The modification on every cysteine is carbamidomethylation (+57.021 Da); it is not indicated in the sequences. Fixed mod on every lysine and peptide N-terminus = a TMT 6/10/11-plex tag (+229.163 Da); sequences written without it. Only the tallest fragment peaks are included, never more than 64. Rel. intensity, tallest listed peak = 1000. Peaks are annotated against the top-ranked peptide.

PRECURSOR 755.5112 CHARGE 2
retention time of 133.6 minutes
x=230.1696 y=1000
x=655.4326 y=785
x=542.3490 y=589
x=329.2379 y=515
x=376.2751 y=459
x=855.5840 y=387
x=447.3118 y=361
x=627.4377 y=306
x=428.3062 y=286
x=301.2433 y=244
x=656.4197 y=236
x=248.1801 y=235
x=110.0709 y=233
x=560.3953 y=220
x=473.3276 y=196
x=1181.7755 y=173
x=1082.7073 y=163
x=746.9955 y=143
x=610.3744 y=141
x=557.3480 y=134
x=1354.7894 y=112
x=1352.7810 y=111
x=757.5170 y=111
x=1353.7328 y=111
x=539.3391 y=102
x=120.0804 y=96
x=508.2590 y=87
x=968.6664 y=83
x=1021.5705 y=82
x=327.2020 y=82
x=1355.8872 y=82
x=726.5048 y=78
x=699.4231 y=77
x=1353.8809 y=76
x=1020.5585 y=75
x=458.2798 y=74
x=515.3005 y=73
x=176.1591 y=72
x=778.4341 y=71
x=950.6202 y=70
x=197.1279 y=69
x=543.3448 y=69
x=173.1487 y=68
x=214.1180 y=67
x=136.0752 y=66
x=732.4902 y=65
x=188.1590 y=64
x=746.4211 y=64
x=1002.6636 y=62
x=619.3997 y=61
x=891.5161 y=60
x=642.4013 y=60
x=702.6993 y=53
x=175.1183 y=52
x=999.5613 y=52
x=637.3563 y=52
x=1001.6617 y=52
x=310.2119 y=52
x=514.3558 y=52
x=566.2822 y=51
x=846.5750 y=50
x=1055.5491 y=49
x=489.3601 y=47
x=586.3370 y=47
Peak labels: 230.1696 (whole tag); 655.4326 (b4); 542.3490 (b3); 329.2379 (b1); 376.2751 (y1); 855.5840 (y6); 447.3118 (y2); 627.4377 (a4); 428.3062 (b2); 301.2433 (a1); 560.3953 (y3); 1181.7755 (y9); 1082.7073 (y8); 746.9955 (precursor-NH3++); 968.6664 (y7); 327.2020 (internal-VNI); 950.6202 (b7); 197.1279 (internal-VP); 214.1180 (internal-VN); 310.2119 (internal-IVP); 514.3558 (a3)
Ranked matches:
* VVNIVPVIAK: almost certain
PTMs: only the fixed ones
Elemental formula: C66[13C]8H130N14[15N]2O16
Theoretical neutral mass: 1509.0060 Da
Explained intensity: 62%
Bond coverage: 7 of 9
Protein match: Septin-type G domain-containing protein (SEPTIN9, A0ABI8A1R4)
Species: Felis catus
Stretches of unproven order: V5-V7

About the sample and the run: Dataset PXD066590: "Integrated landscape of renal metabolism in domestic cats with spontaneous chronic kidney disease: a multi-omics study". organism=Felis catus. Sample conditions: material: kidney cortex. Proteins were cut into peptides with trypsin. Data acquired on Orbitrap Fusion Lumos.